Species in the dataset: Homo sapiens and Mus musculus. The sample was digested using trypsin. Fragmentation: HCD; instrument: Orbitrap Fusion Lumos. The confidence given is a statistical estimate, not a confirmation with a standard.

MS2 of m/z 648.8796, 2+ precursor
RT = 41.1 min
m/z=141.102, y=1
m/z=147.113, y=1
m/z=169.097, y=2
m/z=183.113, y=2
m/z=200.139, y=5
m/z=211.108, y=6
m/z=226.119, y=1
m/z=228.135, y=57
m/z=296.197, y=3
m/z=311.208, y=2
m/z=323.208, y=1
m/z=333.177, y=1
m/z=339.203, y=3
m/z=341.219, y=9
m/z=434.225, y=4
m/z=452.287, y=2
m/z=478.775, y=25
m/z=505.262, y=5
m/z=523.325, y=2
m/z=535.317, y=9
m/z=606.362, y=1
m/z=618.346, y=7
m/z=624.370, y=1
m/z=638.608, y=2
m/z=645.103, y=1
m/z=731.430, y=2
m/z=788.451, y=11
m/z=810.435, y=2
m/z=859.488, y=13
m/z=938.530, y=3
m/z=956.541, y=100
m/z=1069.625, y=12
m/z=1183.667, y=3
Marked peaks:
141.102: int(PA-CO)
147.113: y1
169.097: int(PA)
200.139: a2
211.108: b2-NH3
226.119: int(PAG)
228.135: b2
323.208: b3-H2O
333.177: y3
339.203: int(LPAG)
341.219: b3
434.225: y4
452.287: int(PAGIL)
478.775: y10²⁺
505.262: y5
523.325: int(PAGILA)
535.317: y11²⁺
618.346: y6
731.430: y7
788.451: y8
859.488: y9
938.530: y10-H2O
956.541: y10
1069.625: y11
1183.667: y12
Suggested sequence: INLPAGILATGEK (prob. 0.99)
Molecular formula: C58H101N15O18
Precursor error: -0.2 ppm
Share of listed intensity explained: 95%
Backbone bonds with an ion: 11 of 12
Residues the ladder does not order: G11-E12